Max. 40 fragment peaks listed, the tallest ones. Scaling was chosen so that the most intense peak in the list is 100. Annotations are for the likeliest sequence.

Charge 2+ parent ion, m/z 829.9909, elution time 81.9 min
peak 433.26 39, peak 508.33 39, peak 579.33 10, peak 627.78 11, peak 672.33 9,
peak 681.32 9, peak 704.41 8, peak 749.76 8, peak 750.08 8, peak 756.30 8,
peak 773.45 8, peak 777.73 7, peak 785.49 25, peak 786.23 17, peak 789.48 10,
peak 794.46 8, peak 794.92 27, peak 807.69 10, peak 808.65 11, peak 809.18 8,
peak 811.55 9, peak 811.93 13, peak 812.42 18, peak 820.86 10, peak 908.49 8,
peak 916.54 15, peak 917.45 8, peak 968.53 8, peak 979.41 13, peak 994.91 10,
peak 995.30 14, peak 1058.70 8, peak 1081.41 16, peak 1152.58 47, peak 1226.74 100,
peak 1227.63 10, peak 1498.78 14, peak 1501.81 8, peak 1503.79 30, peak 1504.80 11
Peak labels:
- 672.33: y(6)
- 1058.70: y(10)
- 1226.74: y(12) +PA
- 433.26: b(1) +[TMTpro]-Q
- 820.86: precursor-H2O++
- 1227.63: y(12) 13C
Peptide: [TMTpro]-QPASVAELTAIVR (0.90)
PTMs: a TMTpro tag on the N-terminus
Precursor mass error: -0.9 ppm
Intensity explained: 27%
From protein: MoxR-like ATPase (KY5_6891, A0A291QJK7)
Protein positions: 263-275
Measured neutral mass: 1657.967 Da
Order taken from the database: P2-A3, S4-E7, L8-R13

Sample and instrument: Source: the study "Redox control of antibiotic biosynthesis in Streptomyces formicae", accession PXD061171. Taxon: Streptomyces formicae. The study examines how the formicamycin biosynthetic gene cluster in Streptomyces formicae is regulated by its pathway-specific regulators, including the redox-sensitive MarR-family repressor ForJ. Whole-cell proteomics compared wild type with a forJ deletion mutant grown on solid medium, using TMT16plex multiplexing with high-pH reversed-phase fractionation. Sample details: material: whole-cell biomass; medium: SFM agar; time: 5 days growth. The proteins underwent trypsin digestion. Instrument = Orbitrap Eclipse; fragmentation = CID. MS2 resolution: low (0.5 m/z tolerance).